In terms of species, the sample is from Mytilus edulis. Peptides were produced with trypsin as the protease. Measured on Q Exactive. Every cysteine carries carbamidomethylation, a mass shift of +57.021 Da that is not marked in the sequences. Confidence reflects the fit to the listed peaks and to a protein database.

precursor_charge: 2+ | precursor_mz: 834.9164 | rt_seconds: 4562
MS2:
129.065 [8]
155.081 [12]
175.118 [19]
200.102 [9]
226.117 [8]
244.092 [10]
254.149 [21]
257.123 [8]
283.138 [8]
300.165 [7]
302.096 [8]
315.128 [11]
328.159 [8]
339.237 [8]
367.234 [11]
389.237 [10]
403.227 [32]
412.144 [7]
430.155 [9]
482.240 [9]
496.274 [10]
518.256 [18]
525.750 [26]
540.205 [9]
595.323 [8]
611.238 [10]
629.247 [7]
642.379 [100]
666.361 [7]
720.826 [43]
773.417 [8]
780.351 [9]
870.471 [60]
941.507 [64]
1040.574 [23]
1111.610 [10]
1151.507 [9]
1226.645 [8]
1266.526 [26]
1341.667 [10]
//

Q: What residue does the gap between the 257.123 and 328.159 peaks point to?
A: The match is alanine (A): gap 71.036, residue mass 71.037.

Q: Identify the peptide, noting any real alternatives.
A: GAAGADDAVAPMPGVIEK
Certainty: secure

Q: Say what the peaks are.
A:
mz,ion
642.379,y_6
941.507,y_9
870.471,y_8
1040.574,y_10
254.149,PGV internal
155.081,PG internal
315.128,AGAD internal
367.234,PGVI internal
1111.610,y_11
496.274,PGVIE internal
389.237,y_3
611.238,b_8-18
1341.667,y_13
244.092,GAD internal
482.240,PMPGV internal
200.102,b_3
540.205,b_7-18
129.065,b_2
773.417,y_7
257.123,b_4
595.323,PMPGVI internal
302.096,ADD internal
1226.645,y_12
328.159,b_5
629.247,b_8
300.165,a_5

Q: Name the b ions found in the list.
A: b2, b3, b4, b5 and b8.

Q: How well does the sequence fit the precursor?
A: The m/z should be 834.9167 in theory, so the error is -0.4 ppm.

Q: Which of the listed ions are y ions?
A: y3, y6, y7, y8, y9, y10, y11, y12 and y13.